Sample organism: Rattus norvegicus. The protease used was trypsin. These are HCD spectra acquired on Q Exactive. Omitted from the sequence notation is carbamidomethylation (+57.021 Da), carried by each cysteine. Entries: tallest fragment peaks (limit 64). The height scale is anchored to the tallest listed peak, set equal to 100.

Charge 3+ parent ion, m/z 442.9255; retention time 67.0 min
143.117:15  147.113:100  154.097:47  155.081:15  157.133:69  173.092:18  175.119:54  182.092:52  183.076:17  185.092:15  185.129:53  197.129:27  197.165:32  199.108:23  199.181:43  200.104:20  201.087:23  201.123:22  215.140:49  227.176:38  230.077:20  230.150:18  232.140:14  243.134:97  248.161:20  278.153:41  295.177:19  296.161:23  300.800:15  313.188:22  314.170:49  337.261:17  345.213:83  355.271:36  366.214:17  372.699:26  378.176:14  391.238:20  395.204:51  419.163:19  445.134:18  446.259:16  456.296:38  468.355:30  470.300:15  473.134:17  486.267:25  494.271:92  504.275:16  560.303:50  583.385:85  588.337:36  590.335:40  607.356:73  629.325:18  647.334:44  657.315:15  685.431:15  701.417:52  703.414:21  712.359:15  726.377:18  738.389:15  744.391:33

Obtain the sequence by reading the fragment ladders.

The precursor m/z of 442.9255 at charge 3+ translates to a neutral mass of 1325.755 Da.

y ions in order from the C-terminus, measured from water plus a proton (19.018):
y1 147.113: +128.095 = K
y2 248.161: +101.048 = T
y3 345.213: +97.052 = P
y4 446.259: +101.046 = T
y5 560.303: +114.044 = N
y6 647.334: +87.031 = S
y7 744.391: +97.057 = P
Gap from the last y ion to MH+: 582.37 = an unresolved gap

Reading from the N-terminal end, the b series starts at a proton (1.007):
b(n) 355.271: +354.264 = an unresolved gap
b(n) 468.355: +113.084 = L/I
b(n) 583.385: +115.030 = D

Together the steps give <354.264>LDPSNTPTK, with each open stretch written as its mass. L is written for L/I.

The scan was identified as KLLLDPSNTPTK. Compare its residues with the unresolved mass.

354.264 Da is KLL, whose residues add up to 354.263.
The whole peptide comes to 1325.755 Da, against 1325.755 measured.

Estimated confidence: almost certain, 99%
Fragment ions: 147.11 [y1]; 230.15 [y2-18]; 248.16 [y2]; 337.26 [b3-18]; 345.21 [y3]; 355.27 [b3]; 372.70 [y7^2]; 446.26 [y4]; 468.36 [b4]; 560.30 [y5]; 583.39 [b5]; 629.33 [y6-18]; 647.33 [y6]; 726.38 [y7-18]; 744.39 [y7]